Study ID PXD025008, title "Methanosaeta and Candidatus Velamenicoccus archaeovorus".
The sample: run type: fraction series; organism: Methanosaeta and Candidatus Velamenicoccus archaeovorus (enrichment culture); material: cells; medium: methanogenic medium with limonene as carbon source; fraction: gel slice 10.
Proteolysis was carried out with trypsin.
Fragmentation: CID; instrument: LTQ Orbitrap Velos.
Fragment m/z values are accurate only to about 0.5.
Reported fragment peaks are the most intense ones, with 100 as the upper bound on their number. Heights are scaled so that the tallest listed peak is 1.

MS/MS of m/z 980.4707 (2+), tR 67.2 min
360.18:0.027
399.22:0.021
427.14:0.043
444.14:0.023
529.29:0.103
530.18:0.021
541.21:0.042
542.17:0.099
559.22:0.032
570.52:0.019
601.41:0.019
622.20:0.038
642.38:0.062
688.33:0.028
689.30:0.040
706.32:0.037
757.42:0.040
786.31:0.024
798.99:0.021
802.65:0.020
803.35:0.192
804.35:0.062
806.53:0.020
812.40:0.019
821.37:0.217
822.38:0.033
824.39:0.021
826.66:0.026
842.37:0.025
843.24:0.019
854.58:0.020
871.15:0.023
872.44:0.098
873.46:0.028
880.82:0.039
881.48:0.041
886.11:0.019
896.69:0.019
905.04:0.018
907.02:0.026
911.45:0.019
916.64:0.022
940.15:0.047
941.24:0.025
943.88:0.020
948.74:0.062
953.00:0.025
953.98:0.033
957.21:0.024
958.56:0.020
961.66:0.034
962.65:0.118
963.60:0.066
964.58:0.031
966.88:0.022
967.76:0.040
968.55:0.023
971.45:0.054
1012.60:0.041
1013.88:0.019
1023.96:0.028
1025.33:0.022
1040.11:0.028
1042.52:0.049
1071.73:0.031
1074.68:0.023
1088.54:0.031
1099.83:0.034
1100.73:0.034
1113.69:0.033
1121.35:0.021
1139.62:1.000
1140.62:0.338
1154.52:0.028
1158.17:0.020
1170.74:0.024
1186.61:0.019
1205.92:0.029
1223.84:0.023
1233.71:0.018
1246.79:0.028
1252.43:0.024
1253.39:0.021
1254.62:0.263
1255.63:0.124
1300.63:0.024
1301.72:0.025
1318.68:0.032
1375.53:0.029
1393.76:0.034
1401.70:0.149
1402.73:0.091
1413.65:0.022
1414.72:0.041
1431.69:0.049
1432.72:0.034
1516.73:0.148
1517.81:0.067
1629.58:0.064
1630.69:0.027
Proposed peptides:
1) QAMLDFDPGLDDLPTSPK [0.99]
Modified residues: none; Precursor mass error: -1.4 ppm; Bond coverage: 9 of 17
Marked peaks: 427.14 b(4)-NH3, 444.14 b(4), 529.29 y(5), 530.18 y(5) 13C, 541.21 b(5)-H2O, 542.17 b(5)-NH3, 559.22 b(5), 642.38 y(6), 688.33 b(6)-H2O, 689.30 b(6)-NH3, 706.32 b(6), 757.42 y(7), 803.35 b(7)-H2O, 821.37 b(7), 822.38 b(7) 13C, 872.44 y(8), 873.46 y(8) 13C, 1042.52 y(10), 1088.54 b(10), 1139.62 y(11), 1140.62 y(11) 13C, 1254.62 y(12), 1255.63 y(12) 13C, 1300.63 b(12)-H2O, 1318.68 b(12), 1401.70 y(13), 1402.73 y(13) 13C, 1413.65 b(13)-H2O, 1431.69 b(13), 1432.72 b(13) 13C, 1516.73 y(14), 1517.81 y(14) 13C